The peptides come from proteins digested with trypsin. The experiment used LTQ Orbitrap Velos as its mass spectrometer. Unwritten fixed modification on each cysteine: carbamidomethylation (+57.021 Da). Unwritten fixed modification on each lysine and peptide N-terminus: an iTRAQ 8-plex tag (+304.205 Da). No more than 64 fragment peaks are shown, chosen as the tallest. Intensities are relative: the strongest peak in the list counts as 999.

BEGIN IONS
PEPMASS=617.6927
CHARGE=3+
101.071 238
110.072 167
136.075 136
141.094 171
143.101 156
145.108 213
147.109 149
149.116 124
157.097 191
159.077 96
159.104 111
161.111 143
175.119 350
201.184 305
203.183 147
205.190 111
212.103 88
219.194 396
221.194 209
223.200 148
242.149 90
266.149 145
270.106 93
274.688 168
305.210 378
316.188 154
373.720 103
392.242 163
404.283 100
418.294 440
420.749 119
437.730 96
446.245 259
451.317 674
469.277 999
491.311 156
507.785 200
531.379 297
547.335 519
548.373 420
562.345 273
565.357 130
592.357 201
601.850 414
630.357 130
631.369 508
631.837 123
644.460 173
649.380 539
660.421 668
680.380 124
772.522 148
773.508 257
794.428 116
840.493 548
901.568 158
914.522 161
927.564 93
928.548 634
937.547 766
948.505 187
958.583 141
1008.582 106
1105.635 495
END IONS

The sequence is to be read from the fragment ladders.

From precursor m/z 617.6927 and charge 3+, the neutral mass comes to 1850.056 Da.

Take water plus a proton (19.018) as the start and read the y series from the C-terminus:
y1 175.119: +156.101 = R
y(n) 630.357: +455.238 = a gap, not read here
y(n) 840.493: +210.136 = tentatively L/I + P, order unknown
y(n) 937.547: +97.054 = P
y(n) 1008.582: +71.035 = A
y(n) 1105.635: +97.053 = P
Last y ion to MH+: 745.43 = a gap, not read here

Stepping through the b ions from the N-terminus, beginning from a proton (1.007):
b1 392.242: +391.235 = S with the terminal +304.21
b2 491.311: +99.069 = V
b3 562.345: +71.034 = A
b4 649.380: +87.035 = S
b(n) 914.522: +265.142 = a gap, not read here

From b 649.380, y 1105.635 and the neutral mass: 97.06 = P

These steps get as far as SVASPPAP<210.136><455.238>R, leaving the gaps open.

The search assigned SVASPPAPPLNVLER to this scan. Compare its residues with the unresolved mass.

210.136: PL, 210.137 by calculation
455.238: NVLE, 455.238 by calculation
Total: 1850.057 Da calculated, 1850.056 Da from the precursor.

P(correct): 99%
Peak annotations:
mz,ion
175.12,y1
266.15,PPA internal
305.21,intact tag
392.24,b1
420.75,y7²⁺
469.28,y8²⁺
491.31,b2
562.35,b3
601.85,y11²⁺
630.36,y5
631.37,b4-H2O
649.38,b4
840.49,y7
914.52,b7
937.55,y8
1008.58,y9
1105.64,y10